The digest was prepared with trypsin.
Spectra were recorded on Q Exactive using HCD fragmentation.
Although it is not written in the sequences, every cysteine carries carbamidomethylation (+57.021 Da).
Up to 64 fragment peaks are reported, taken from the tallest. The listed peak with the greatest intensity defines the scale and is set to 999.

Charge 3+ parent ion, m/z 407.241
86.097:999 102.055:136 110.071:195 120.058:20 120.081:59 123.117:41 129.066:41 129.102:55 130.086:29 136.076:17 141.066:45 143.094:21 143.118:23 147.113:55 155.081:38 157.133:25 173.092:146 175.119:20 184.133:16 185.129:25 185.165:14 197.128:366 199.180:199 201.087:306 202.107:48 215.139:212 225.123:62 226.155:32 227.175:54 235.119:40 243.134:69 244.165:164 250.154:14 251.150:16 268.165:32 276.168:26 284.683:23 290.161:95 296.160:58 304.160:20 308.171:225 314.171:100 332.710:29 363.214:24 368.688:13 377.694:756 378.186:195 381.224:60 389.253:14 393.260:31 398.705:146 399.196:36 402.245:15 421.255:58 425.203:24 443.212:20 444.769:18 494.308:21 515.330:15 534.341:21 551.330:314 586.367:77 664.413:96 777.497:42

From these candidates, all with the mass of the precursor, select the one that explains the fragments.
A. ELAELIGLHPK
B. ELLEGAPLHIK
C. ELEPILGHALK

Answer A: ELAELIGLHPK.

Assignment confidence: 0.99
Fragment ions: y1 (147.113), y2 (244.165), y3 (381.224), y4 (494.308), y5 (551.330), y5 2+ (276.168), y6 (664.413), y6 2+ (332.710), y7 (777.497), y7 2+ (389.253), b2 (243.134), b3 (314.171), b4 (443.212), y1-H2O (129.102), y1-NH3 (130.086), y2-H2O (226.155), y3-H2O (363.214), y8-H2O 2+ (444.769), b2-H2O (225.123), b3-H2O (296.160), b4-H2O (425.203), a1 (102.055), a2 (215.139), int LA-CO (157.133), int AE-CO (173.092), int LA (185.129), int LI-CO (199.180), int AE (201.087), int LI (227.175), int HP (235.119), int LH (251.150), int GLH (308.171), int IGLH (421.255), imm. L/I (86.097), imm. H (110.071)